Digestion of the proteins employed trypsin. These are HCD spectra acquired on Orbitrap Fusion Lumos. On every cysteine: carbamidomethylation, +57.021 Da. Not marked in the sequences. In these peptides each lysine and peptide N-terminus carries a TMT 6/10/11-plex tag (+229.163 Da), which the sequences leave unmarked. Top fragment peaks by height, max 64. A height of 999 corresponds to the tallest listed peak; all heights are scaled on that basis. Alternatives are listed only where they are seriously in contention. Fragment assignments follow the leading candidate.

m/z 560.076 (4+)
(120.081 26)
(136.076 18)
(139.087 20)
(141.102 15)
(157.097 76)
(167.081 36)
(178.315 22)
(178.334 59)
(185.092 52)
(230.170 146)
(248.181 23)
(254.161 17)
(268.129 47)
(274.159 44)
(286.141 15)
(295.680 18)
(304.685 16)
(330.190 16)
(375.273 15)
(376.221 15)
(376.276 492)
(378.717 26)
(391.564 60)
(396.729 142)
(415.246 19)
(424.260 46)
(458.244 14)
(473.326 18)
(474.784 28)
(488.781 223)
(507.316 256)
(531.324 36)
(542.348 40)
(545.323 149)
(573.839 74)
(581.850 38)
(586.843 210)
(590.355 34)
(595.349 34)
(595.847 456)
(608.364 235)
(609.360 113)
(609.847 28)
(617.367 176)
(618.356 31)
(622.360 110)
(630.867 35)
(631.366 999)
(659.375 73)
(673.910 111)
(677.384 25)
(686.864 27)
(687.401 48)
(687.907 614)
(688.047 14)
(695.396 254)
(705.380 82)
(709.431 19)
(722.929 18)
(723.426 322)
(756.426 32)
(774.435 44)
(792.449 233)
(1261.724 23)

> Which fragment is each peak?
376.276 y1 +K
507.316 y2 +M
254.161 y2^2+
608.364 y3 +T
304.685 y3^2+
695.396 y4 +S
792.449 y5 +P
396.729 y5^2+
424.260 b3^2+ +MQ[+0.9840]K
488.781 b4^2+ +E
545.323 b5^2+ +I
595.847 b6^2+ +T
1261.724 b7 +A
631.366 b7^2+
687.907 b8^2+ +L
723.426 b9^2+ +A
590.355 y3-H2O
295.680 y3-H2O^2+
677.384 y4-H2O
774.435 y5-H2O
586.843 b6-H2O^2+
622.360 b7-H2O^2+
157.097 internal PS-CO
167.081 internal PS-H2O
185.092 internal PS
268.129 internal PST-H2O
286.141 internal PST
230.170 cleaved tag

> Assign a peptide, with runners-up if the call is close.
MQ[+0.9840]KEITALAPSTMK
Conf.: 85%